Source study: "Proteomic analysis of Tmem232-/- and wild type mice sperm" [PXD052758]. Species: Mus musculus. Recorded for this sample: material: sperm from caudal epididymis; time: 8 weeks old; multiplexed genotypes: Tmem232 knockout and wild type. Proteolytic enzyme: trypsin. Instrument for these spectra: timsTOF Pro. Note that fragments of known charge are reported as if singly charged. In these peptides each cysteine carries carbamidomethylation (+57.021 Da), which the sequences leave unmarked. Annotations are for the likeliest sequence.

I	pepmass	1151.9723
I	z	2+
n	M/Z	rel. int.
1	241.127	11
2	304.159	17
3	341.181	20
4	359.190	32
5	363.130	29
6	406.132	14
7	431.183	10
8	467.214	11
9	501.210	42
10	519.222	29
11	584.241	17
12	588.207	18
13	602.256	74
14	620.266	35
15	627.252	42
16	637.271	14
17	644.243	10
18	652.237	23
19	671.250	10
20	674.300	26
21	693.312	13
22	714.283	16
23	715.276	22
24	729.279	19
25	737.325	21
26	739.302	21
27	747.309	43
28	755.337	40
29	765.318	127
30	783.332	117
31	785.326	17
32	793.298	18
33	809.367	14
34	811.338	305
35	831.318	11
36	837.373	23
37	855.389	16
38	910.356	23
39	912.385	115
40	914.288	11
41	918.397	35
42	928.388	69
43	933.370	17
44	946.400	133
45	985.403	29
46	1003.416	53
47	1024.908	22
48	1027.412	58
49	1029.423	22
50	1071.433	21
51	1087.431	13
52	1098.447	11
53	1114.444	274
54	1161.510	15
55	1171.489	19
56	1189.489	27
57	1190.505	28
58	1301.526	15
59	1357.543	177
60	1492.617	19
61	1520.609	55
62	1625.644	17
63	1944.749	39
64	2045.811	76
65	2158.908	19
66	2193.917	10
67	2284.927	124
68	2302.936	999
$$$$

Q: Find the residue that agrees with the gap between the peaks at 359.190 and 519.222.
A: It works out to 160.032, which fits cysteine (C) with carbamidomethylation (residue mass 160.031).

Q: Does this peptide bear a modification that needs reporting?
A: None.

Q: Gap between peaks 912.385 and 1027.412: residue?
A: The residue matching the gap of 115.027 is aspartate (D), residue mass 115.027.

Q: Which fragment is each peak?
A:
304.159	y2
627.252	y4
714.283	y5
811.338	y6
912.385	y7
1027.412	y8
1114.444	y9
1357.543	y11
1520.609	y12
1944.749	y15
2045.811	y16
2158.908	y17
359.190	b4
519.222	b5
620.266	b6
783.332	b7
946.400	b8
1003.416	b9
1189.489	b10
1492.617	b13
1071.433	y17-17^2
341.181	b4-18
501.210	b5-18
602.256	b6-18
765.318	b7-18
928.388	b8-18
985.403	b9-18
1171.489	b10-18
755.337	a7
918.397	a8
2302.936	prec
363.130	internal TCT
588.207	internal CTYY

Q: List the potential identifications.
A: GSITCTYYGWSDTPSCYER
Match confidence: 99%

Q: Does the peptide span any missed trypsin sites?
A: There are none.

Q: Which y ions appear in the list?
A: y2, y4, y5, y6, y7, y8, y9, y11, y12, y15, y16 and y17.